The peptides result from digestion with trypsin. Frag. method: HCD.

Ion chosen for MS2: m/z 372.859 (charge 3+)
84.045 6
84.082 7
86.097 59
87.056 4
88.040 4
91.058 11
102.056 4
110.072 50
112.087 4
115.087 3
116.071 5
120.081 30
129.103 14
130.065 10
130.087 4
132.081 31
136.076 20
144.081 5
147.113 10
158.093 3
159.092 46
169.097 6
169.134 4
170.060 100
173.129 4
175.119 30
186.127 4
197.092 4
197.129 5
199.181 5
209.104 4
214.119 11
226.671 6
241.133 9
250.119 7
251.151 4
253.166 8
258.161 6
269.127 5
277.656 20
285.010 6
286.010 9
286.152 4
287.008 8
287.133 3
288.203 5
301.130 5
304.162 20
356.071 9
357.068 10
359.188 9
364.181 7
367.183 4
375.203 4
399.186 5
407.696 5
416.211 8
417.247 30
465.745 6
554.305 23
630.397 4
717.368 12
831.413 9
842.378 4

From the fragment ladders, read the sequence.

The precursor ion (m/z 372.859, charge 3+) has a neutral mass of 1115.555 Da.

From a start of water plus a proton (19.018), the y ions read from the C-terminal end:
y1 175.119: +156.101 = R
y2 304.162: +129.043 = E
y3 417.247: +113.085 = L/I
y4 554.305: +137.058 = H
y5 717.368: +163.063 = Y
y6 831.413: +114.045 = N
How far from the last y ion to MH+? 285.15 = perhaps E + R, or V + W (order unknown)

Together the steps give (285.15 Da)NYHLER, with each open stretch written as its mass. I and L are not distinguished.

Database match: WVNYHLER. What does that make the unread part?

WV weighs 285.148, for the gap of 285.15.
The whole peptide comes to 1115.551 Da, against 1115.555 measured.

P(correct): 99%
Identified fragments:
- 84.045: Imm-E-H2O
- 86.097: Imm-L/I
- 87.056: Imm-N
- 102.056: Imm-E
- 110.072: Imm-H
- 112.087: Imm-R-NH3
- 136.076: Imm-Y
- 158.093: y1-NH3
- 159.092: Imm-W
- 175.119: y1
- 214.119: internal-VN
- 251.151: internal-HL
- 258.161: a2
- 277.656: y4++
- 286.152: b2
- 287.133: y2-NH3
- 301.130: internal-YH
- 304.162: y2
- 359.188: y5++
- 367.183: precursor-NH3+++
- 407.696: y6-NH3++
- 416.211: y6++
- 417.247: y3
- 465.745: y7++
- 554.305: y4
- 717.368: y5
- 831.413: y6